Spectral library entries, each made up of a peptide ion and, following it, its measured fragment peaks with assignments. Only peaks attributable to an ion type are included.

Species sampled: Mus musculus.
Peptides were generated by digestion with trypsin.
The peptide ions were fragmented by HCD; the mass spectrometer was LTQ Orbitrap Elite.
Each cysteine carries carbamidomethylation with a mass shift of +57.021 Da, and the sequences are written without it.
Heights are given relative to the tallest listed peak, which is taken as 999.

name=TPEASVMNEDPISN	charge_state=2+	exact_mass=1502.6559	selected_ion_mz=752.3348
(133.061,448) [y1], (199.108,193) [b2], (203.066,689) [y2-NH3], (220.093,999) [y2], (298.139,274) [internal PEA],
(298.177,299) [internal PIS], (328.152,102) [b3], (359.121,153) [internal NED], (381.176,331) [b4-H2O], (399.189,212) [b4],
(413.206,126) [y4-NH3], (430.230,271) [y4], (468.211,208) [b5-H2O], (486.220,239) [b5], (567.279,400) [b6-H2O],
(585.289,169) [b6], (716.333,251) [b7], (830.375,106) [b8], (959.417,115) [b9], (1074.442,541) [b10]
Posterior probability: 0.99